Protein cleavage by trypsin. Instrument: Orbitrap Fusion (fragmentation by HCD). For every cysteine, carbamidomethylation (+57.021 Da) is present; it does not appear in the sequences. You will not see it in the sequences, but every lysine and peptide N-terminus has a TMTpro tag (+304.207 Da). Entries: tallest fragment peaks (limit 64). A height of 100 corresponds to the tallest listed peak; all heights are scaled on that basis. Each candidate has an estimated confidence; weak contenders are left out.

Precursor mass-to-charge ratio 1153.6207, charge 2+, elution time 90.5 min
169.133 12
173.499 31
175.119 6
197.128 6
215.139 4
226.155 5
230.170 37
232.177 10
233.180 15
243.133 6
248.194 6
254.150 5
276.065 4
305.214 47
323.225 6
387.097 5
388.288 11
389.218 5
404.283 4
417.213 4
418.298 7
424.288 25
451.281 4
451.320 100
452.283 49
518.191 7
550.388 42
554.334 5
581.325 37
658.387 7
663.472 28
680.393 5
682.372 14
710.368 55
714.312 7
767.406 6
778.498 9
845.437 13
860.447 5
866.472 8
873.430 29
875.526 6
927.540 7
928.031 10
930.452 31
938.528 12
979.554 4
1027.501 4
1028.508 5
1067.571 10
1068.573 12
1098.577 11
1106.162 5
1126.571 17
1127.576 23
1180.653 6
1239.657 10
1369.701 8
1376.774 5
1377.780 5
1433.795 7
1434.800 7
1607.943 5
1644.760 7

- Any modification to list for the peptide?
  No, nothing to report.

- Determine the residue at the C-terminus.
  Lysine, K.

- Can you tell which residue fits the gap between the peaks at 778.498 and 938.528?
  The gap amounts to 160.030; the matching residue is cysteine (C) with carbamidomethylation at residue mass 160.031.

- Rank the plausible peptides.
  FEEYGPVIECDIVK (prob. 0.90)

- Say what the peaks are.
  451.32	y1+
550.39	y2+
663.47	y3+
778.50	y4+
938.53	y5+
1067.57	y6+
1180.65	y7+
1376.77	y9+
1433.80	y10+
452.28	b1+
581.33	b2+
710.37	b3+
873.43	b4+
930.45	b5+
1027.50	b6+
1126.57	b7+
1239.66	b8+
424.29	a1+
682.37	a3+
845.44	a4+
1098.58	a7+
169.13	PV-CO internal
197.13	PV internal
215.14	IE-CO internal
243.13	IE internal
254.15	GPV internal
276.07	CD internal
417.21	YGPV internal
518.19	IECD internal
714.31	PVIECD internal
305.21	tag ion
1028.51	b6+ 13C
1068.57	y6+ 13C
1127.58	b7+ 13C
1377.78	y9+ 13C
1434.80	y10+ 13C